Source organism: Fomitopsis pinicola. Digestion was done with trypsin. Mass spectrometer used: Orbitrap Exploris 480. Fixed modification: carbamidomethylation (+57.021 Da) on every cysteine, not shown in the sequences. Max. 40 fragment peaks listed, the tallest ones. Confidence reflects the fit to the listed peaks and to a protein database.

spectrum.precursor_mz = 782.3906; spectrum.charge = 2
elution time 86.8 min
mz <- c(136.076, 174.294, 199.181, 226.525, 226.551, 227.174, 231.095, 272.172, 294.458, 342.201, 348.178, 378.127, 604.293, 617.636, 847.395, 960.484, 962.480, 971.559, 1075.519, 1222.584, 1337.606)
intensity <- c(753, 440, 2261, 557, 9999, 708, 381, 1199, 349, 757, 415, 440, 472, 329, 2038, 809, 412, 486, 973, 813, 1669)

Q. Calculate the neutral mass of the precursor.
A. It is 1562.767 Da, since (m/z − 1.00728) × 2 gives that value.

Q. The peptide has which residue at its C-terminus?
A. The residue is arginine (R).

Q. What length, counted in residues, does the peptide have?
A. Number of residues: 13.

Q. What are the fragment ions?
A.
199.181  a2
227.174  b2
272.172  y2
342.201  b3
604.293  b5
847.395  y7
960.484  y8
1075.519  y9
1222.584  y10
1337.606  y11

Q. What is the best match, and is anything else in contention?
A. LIDFDIMVESEPR [firm]

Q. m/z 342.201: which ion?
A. Peak m/z 342.201 -> b3: the first 3 residues (LID), charge 1+.